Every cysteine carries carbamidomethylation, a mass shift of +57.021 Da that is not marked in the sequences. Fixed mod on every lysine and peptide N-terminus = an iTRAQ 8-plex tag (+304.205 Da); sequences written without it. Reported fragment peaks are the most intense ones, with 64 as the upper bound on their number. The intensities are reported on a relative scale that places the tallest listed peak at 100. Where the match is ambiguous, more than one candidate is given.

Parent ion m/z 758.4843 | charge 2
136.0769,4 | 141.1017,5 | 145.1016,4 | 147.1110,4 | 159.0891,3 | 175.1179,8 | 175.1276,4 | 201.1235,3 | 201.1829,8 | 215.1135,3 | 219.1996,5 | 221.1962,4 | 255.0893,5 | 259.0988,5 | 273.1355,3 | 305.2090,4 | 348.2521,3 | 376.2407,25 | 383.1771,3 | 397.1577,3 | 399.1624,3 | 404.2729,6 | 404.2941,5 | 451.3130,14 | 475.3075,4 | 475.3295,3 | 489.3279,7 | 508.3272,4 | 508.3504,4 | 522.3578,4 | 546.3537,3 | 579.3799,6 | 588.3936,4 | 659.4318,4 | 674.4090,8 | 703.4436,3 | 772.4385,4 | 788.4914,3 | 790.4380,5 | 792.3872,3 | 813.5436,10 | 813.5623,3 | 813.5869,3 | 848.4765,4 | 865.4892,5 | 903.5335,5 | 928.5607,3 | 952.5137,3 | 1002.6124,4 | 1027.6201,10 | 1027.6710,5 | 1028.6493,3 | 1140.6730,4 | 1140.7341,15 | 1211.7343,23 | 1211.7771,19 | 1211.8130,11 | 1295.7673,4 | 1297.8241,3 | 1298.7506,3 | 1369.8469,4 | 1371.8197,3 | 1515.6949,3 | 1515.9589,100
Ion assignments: 175.1179 y1 +R | 813.5623 y7 | 1027.6710 y9 +VD | 1140.7341 y10 +I | 489.3279 b2 +AI | 588.3936 b3 +V | 903.5335 b6 +DSI | 1002.6124 b7 +V | 772.4385 b5-H2O | 348.2521 a1 | 305.2090 whole tag
Top hit: AIVDSIVILIR
Reliability: 0.90
Close rivals: none found
Calculated mass: 1514.9703 Da
Precursor error: -10.7 ppm
Intensity explained: 14%
Bonds covered: 7 of 10
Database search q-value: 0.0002
Residues whose order the peaks leave open: S5-I6

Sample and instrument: Sample origin: Arachis hypogaea. The peptides come from proteins digested with trypsin. For these measurements the instrument was TripleTOF 5600.